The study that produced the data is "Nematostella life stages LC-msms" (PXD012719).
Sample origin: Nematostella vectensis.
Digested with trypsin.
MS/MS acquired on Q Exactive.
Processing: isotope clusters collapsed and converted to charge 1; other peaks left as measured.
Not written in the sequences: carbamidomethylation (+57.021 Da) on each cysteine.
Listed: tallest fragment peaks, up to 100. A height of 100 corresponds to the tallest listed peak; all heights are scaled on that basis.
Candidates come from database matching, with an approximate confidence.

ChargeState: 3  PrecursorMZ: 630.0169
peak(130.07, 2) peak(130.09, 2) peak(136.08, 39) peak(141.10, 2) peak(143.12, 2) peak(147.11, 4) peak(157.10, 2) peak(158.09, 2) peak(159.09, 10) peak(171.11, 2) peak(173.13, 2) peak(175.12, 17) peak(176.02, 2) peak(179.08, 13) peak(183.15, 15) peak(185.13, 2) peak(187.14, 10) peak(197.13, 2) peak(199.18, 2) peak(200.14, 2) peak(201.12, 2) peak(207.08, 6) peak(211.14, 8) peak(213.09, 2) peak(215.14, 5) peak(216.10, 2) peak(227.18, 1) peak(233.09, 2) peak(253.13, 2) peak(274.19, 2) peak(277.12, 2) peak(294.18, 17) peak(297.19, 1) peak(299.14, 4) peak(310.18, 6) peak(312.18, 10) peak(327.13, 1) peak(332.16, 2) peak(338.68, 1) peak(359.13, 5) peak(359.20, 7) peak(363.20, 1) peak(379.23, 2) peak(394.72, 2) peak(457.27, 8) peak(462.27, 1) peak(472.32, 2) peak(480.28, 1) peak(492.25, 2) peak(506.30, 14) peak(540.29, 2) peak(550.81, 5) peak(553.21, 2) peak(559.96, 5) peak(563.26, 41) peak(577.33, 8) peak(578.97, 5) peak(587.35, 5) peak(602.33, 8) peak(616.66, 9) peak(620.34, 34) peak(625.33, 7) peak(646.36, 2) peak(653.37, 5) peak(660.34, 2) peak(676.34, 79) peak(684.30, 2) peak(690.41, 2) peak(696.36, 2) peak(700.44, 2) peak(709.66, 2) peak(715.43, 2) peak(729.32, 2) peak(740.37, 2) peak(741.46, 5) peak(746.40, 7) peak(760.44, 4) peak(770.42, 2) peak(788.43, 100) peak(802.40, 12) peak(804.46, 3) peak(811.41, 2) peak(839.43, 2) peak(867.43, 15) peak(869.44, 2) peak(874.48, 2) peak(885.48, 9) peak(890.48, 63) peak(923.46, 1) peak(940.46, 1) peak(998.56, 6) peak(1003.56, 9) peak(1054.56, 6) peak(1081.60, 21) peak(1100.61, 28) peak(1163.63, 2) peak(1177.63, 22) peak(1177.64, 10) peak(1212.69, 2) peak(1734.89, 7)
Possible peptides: {"KTGGLYPAPLTIIECVR": 0.99}
Elemental formula: C85H142N22O24S
Mass error: +0.0 ppm
Share of listed intensity explained: 66%
Taxon: Nematostella vectensis
Neutral mass: 1887.029 Da
Identified fragments:
175.12 y1 +R
274.19 y2 +V
563.26 y4 +EC
676.34 y5 +I
338.68 y5^2
890.48 y7 +TI
1003.56 y8 +L
1100.61 y9 +P
550.81 y9^2
457.27 b5
620.34 b6 +Y
359.20 b7^2 +P
788.43 b8 +A
394.72 b8^2
885.48 b9 +P
998.56 b10 +L
1212.69 b12 +TI
158.09 y1-17
577.33 y10-18^2
602.33 b6-18
770.42 b8-18
1081.60 b11-18
760.44 a8
143.12 int(GL-28)
171.11 int(GL)
183.15 int(PL-28)
187.14 int(LT-28)
197.13 int(LT-18)
199.18 int(II-28)
211.14 int(PL)
215.14 int(LT)
216.10 int(TGG)
227.18 int(II)
332.16 int(YPA)
379.23 int(PAPL)
480.28 int(PAPLT)
136.08 imm. Y